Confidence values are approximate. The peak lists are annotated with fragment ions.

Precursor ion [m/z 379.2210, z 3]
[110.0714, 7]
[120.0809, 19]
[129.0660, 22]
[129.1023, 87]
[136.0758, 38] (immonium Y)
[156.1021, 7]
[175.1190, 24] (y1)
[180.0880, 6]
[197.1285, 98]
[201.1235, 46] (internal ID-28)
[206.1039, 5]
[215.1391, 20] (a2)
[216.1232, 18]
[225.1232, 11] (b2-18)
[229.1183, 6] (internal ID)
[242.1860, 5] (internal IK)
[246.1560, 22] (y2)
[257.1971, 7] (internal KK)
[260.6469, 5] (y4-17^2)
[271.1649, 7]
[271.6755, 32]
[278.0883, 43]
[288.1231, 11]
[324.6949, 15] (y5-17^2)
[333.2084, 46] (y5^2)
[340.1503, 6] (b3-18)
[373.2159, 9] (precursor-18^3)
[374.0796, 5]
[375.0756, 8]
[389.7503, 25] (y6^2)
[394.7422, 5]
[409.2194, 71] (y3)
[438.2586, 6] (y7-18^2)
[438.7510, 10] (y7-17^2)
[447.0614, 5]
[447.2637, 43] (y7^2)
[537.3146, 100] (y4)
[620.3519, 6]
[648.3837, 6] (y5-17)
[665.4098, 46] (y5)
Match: EIDIKKYAR (99%)
Mods: none
Molecular formula: C51H86N14O15
Monoisotopic mass: 1134.6397 Da
Bond coverage: 7 of 8
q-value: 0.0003
Protein: T-complex protein 1 subunit gamma (CCT3, P49368)
Residues whose order the peaks leave open: E1-I2

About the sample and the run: Sampled organism(s): Homo sapiens. Take into account that no protease digestion was applied to these peptides. Data were collected with HCD fragmentation on Orbitrap Fusion Lumos.